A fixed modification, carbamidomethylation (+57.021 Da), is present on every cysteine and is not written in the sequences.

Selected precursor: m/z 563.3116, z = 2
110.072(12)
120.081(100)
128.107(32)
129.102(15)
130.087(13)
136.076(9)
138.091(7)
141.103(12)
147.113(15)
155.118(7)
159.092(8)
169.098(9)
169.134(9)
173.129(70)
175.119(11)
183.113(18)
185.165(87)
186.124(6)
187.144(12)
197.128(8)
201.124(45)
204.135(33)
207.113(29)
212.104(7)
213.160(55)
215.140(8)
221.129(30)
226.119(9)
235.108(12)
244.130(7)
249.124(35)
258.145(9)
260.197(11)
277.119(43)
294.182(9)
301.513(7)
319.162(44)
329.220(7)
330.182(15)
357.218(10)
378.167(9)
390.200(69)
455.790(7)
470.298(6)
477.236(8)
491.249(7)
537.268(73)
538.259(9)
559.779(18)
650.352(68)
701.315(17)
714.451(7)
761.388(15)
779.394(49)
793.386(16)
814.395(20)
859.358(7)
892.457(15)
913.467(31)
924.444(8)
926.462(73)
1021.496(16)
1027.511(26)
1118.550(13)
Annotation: {"y1": 147.113, "y2": 294.182, "y5": 701.315, "y6": 814.395, "y7": 913.467, "b2": 213.160, "y1-18": 129.102, "y1-17": 130.087, "a2": 185.165, "internal-VLYD": 491.249, "imm(F)": 120.081, "imm(Y)": 136.076}
First choice: VLVLYDEFK
How sure: 95%
Mods: none | Molecular formula: C55H84N10O15 | Monoisotopic mass: 1124.6118 Da | Intensity explained: 26% | Bond coverage: 5 of 8 | Measured neutral mass: 1124.609 Da | Stretches of unproven order: V1-L2, Y5-E7

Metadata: Sample conditions: organism: Gallus gallus; fraction: high-pH fraction 7. Protease used: trypsin. The measurements used Q Exactive as the mass spectrometer and HCD for fragmentation.